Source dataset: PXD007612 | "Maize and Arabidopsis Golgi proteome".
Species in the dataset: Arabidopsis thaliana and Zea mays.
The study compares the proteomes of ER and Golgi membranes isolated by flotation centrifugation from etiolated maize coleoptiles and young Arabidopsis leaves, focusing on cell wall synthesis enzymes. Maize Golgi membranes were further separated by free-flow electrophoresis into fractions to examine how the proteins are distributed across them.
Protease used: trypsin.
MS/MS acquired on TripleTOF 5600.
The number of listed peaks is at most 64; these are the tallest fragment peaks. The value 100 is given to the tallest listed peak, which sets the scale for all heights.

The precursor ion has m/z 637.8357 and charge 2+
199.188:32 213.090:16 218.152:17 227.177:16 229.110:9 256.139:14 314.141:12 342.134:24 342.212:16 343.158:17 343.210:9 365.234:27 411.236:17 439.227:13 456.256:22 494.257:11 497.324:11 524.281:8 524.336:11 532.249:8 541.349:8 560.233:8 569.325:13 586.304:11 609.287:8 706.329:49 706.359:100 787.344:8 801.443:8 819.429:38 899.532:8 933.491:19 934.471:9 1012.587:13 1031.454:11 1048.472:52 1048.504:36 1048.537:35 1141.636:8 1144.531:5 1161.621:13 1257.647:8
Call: LIDNLPDEFAK
ID confidence: 99%
Mass error: +1.1 ppm
Explained intensity: 53%
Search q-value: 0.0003
Order not shown by the fragments: A10-K11
Assigned peaks: 218.15 -> y2; 365.23 -> y3; 494.26 -> y4; 609.29 -> y5; 706.33 -> y6; 819.43 -> y7; 933.49 -> y8; 1048.50 -> y9; 1161.62 -> y10; 227.18 -> b2; 342.21 -> b3; 456.26 -> b4; 569.33 -> b5; 801.44 -> y7-H2O; 1031.45 -> y9-NH3; 1144.53 -> y10-NH3; 439.23 -> b4-NH3; 199.19 -> a2; 213.09 -> int. PD; 342.13 -> int. PDE; 560.23 -> int. PDEFA; 343.21 -> b3 13C